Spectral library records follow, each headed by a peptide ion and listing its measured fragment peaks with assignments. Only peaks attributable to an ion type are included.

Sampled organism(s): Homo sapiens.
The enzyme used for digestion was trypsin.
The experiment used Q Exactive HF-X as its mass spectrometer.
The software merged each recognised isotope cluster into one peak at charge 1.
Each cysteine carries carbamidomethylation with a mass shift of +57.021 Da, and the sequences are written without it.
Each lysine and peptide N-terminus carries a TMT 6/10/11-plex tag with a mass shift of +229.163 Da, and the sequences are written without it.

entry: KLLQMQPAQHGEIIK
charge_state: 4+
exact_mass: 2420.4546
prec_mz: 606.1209
Mz: [101.071,110.071,230.170,297.156,376.276,489.361,602.445,731.489,788.509,813.596,925.568,941.656,1072.697,1172.760,1200.755,1368.844,1496.903,1690.984,1820.025]
rel_int: [12,55,48,8,78,57,14,7,35,12,13,34,30,18,100,31,14,11,11]
ion: ["imm Q","imm H","intact tag","internal-QPA","y1","y2","y3","y4","y5","b3","y6","b4","b5","a6","b6","b8","b9","b11","b12"]
Confidence in the match: 0.99

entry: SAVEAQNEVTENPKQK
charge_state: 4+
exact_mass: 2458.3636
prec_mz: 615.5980
Mz: [101.071,102.055,200.103,226.082,230.170,244.093,376.276,388.239,487.308,504.335,687.388,815.447,929.491,958.645,1058.532,1072.688,1183.715,1201.731,1302.779,1401.847,1512.872,1530.890,1644.932]
rel_int: [8,11,10,11,30,12,15,22,43,8,44,23,8,76,16,37,6,27,100,53,6,13,16]
ion: ["imm Q","imm E","internal-AQ","internal-NE-18","intact tag","internal-NE","y1","b2","b3","y2","b5","b6","b7","y4","b8","y5","y6-18","y6","y7","y8","y9-18","y9","y10"]
Confidence in the match: 0.99

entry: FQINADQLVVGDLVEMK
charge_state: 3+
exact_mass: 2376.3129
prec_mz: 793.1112
Mz: [101.071,120.081,186.088,230.170,244.093,272.124,286.140,301.114,315.130,376.276,377.239,505.297,507.317,618.382,636.359,732.425,735.428,803.462,848.511,901.462,918.488,963.539,1020.560,1029.523,1046.547,1119.629,1159.632,1258.702]
rel_int: [9,9,7,41,16,11,7,6,10,61,6,37,50,40,59,59,44,30,10,10,64,7,31,8,100,18,65,10]
ion: ["imm Q","imm F","internal-NA","intact tag","internal-DQ","internal-VGD","internal-GDL","internal-NAD","internal-ADQ","y1","b1","b2","y2","b3","y3","b4","y4","b5","y5","b6-17","b6","y6","y7","b7-17","b7","y8","b8","b9"]
Confidence in the match: 0.99